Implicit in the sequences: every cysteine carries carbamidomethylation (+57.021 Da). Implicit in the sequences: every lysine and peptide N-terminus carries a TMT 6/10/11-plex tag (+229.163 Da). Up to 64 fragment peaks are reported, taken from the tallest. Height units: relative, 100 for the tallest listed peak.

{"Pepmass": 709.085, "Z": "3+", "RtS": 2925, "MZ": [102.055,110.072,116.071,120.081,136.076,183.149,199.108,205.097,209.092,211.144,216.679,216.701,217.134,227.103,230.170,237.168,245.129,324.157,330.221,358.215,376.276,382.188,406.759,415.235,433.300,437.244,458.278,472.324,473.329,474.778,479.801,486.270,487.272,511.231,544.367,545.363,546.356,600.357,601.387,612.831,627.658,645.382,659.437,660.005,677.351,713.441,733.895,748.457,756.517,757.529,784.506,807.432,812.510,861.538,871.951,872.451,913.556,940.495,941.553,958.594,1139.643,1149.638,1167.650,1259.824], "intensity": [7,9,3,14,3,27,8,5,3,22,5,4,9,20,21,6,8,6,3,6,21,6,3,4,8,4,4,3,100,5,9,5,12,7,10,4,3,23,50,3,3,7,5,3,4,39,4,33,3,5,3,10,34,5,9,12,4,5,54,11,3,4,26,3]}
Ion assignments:
102.055 → imm E
120.081 → imm F
183.149 → int(PL-CO)
199.108 → int(EP-CO)
205.097 → int(FG)
209.092 → int(EP-H2O)
211.144 → int(PL)
227.103 → int(EP)
230.170 → intact tag
237.168 → y2²⁺
324.157 → int(PEP)
358.215 → int(PLF)
376.276 → y1
415.235 → int(PLFG)
473.329 → y2
479.801 → y7²⁺
486.270 → int(PLFGA)
487.272 → b2
544.367 → y3
600.357 → b3
601.387 → y4
713.441 → b4
748.457 → y5
812.510 → b5
861.538 → y6
913.556 → a6
941.553 → b6
958.594 → y7
1149.638 → b8-H2O
1167.650 → b8
Plausible peptides:
1. QEILVEPEPLFGAPK, 99%
Chemical formula: C94[13C]8H163N19[15N]2O27
Intensity explained: 77%
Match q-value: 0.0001
Neutral mass: 2124.233 Da
Stretches of unproven order: Q1-E2, P7-E8

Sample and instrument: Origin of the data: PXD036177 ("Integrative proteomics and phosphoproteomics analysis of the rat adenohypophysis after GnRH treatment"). Derived from Rattus norvegicus. Conditions of this sample: material: adenohypophysis; multiplexed conditions: negative control and GnRH (gonadorelin) treated. Peptides were generated by digestion with trypsin. The peptide ions were fragmented by HCD; the mass spectrometer was Q Exactive HF.